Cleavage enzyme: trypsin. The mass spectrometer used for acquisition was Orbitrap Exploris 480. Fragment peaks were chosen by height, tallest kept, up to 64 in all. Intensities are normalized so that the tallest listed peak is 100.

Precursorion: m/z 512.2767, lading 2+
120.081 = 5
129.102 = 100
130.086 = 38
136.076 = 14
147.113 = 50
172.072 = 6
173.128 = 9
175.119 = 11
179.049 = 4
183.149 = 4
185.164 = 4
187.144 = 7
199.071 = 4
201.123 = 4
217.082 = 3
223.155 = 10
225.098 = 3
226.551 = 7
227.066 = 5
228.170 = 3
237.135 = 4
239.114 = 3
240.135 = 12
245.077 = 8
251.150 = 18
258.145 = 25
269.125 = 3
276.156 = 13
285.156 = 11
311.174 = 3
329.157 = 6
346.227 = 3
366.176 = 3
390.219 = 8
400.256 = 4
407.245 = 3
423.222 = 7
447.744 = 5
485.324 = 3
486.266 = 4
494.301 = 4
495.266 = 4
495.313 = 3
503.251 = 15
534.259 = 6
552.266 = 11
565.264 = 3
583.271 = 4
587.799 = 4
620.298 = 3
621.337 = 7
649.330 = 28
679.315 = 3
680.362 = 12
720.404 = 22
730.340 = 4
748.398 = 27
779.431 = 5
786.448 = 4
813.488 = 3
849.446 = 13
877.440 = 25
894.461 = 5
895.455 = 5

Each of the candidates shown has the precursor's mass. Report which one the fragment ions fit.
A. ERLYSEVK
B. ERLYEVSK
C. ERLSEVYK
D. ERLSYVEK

Candidate D. Matched b and y ions by option: 3 for A, 2 for B, 3 for C and 6 for D.

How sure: 0.98
Peak annotations: 129.102 is y1-H2O; 147.113 is y1; 130.086 is y1-NH3; 649.330 is b5; 748.398 is b6; 877.440 is b7; 258.145 is y2-H2O; 720.404 is a6; 136.076 is Y immonium; 849.446 is a7; 276.156 is y2; 621.337 is a5; 486.266 is b4; 269.125 is b2-NH3
Probably mixed in: EDVKEFEK, charge 2, m/z 512.25; its peaks: 245.077 is b2; 423.222 is y3; 552.266 is y4; 680.362 is y5; 779.431 is y6; 894.461 is y7